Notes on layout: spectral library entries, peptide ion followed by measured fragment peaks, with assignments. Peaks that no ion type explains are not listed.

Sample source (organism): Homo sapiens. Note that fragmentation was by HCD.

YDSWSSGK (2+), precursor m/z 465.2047
[129.103,409] (y1-H2O)
[130.087,49] (y1-NH3)
[136.076,999] (Y immonium)
[145.062,57] (SG internal)
[147.113,83] (y1)
[204.134,80] (y2)
[251.104,136] (a2)
[279.098,126] (b2)
[291.167,123] (y3)
[378.198,240] (y4)
[651.312,398] (y6)
[766.339,436] (y7)
Confidence: very strong, 99%

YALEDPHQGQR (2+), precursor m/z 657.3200
[110.071,12] (H immonium)
[136.076,161] (Y immonium)
[157.134,14] (AL-CO internal)
[175.119,25] (y1)
[185.128,28] (AL internal)
[207.113,200] (a2)
[215.139,29] (LE-CO internal)
[235.107,342] (b2)
[243.133,57] (LE internal)
[303.174,21] (y2)
[313.161,70] (y5²⁺)
[348.191,77] (b3)
[353.176,18] (y6-NH3²⁺)
[358.162,98] (LED internal)
[360.199,89] (y3)
[361.688,239] (y6²⁺)
[419.200,13] (y7²⁺)
[474.719,24] (y8-H2O²⁺)
[477.238,20] (b4)
[483.722,56] (y8²⁺)
[488.256,128] (y4)
[540.265,211] (y9²⁺)
[575.785,88] (y10²⁺)
[592.257,55] (b5)
[625.314,66] (y5)
[705.341,47] (y6-NH3)
[722.369,999] (y6)
[837.398,202] (y7)
[948.426,20] (y8-H2O)
[966.430,175] (y8)
[1079.511,96] (y9)
[1150.540,17] (y10)
Confidence: strong, 90%